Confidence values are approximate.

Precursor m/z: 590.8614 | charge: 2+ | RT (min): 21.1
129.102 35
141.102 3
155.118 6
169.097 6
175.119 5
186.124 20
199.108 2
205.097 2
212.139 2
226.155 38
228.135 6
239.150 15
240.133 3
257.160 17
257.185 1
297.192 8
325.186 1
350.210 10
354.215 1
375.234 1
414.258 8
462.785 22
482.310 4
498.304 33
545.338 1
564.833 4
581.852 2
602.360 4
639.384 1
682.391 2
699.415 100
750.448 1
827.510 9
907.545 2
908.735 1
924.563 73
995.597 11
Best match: GKAPKPGGLSLR
Chance of being right: 99%
Modified residues: none
Molecular formula: C52H93N17O14
Precursor error: -0.5 ppm
Matched intensity: 88%
Bond coverage: 8 of 11
Protein match: Carbohydrate sulfotransferase 14 (CHST14, Q8NCH0)
Residues: 85-96
Measured neutral mass: 1179.708 Da
Order not shown by the fragments: G1-K2, G8-L9, S10-L11
Interpreted peaks:
ion	m/z
b2-NH3	169.097
y1	175.119
b2	186.124
int PK	226.155
int GGL	228.135
b3-H2O	239.150
b3-NH3	240.133
b3	257.160
int KAP	297.192
int PGGL	325.186
y7++	350.210
b4	354.215
y3	375.234
y8++	414.258
y9++	462.785
b5	482.310
y10++	498.304
y5	545.338
prec-H2O++	581.852
y6	602.360
y7-NH3	682.391
y7	699.415
y8	827.510
y9-NH3	907.545
y9	924.563
y10	995.597

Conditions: The sample was obtained from Homo sapiens. Proteolysis: trypsin. These are HCD spectra.